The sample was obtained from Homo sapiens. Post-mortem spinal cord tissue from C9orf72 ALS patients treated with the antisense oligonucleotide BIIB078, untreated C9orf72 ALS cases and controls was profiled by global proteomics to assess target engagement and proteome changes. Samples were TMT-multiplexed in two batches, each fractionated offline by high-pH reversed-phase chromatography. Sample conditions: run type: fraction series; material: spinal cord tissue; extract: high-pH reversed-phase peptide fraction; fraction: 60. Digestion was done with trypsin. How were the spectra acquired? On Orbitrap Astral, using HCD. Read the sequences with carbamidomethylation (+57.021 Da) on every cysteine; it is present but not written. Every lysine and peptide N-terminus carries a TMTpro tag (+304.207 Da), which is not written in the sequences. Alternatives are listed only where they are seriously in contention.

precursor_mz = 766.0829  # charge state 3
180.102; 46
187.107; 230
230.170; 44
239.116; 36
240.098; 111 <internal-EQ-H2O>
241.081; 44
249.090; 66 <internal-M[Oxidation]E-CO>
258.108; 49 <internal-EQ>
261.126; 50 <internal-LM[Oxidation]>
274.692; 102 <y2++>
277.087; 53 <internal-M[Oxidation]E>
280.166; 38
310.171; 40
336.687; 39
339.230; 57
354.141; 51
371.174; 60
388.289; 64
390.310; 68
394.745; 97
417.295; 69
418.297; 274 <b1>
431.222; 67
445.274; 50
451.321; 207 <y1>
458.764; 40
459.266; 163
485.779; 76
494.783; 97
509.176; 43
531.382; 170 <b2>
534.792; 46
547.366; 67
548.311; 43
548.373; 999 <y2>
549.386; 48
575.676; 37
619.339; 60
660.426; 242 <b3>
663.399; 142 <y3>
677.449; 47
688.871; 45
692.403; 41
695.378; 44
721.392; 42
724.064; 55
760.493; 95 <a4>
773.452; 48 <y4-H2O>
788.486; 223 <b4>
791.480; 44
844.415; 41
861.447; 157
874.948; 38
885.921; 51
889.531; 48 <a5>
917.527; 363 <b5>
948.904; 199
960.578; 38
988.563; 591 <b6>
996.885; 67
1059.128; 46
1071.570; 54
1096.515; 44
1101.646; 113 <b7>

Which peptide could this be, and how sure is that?
LLEQEALM[Oxidation]EQQDPK - 0.99